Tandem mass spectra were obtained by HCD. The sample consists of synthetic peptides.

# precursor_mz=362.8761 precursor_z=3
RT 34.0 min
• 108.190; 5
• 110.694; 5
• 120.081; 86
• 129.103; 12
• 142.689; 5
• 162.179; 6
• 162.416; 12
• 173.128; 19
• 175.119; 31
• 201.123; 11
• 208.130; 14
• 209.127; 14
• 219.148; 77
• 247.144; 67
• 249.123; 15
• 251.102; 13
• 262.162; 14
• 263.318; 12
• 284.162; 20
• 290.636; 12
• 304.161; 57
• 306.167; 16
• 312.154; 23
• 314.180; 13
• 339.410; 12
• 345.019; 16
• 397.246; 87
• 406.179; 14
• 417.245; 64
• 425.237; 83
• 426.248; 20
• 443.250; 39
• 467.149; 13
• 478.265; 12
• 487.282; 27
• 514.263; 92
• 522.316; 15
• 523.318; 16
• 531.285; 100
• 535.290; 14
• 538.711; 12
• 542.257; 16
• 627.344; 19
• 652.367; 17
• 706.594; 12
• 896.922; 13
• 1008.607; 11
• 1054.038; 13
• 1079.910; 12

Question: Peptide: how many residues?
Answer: Its length is 9 residues.

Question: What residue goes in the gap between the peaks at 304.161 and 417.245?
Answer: The gap amounts to 113.084; the matching residue is leucine or isoleucine (L/I) at residue mass 113.084.

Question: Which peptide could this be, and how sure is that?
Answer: LDTILNLER (confident)

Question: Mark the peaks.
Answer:
m/z 175.12: y1
m/z 304.16: y2
m/z 417.25: y3
m/z 209.13: y3^2+
m/z 531.29: y4
m/z 443.25: b4
m/z 514.26: y4-17
m/z 627.34: y5-17
m/z 314.18: y5-17^2+
m/z 478.27: y8-18^2+
m/z 312.15: b3-18
m/z 425.24: b4-18
m/z 652.37: b6-18
m/z 201.12: a2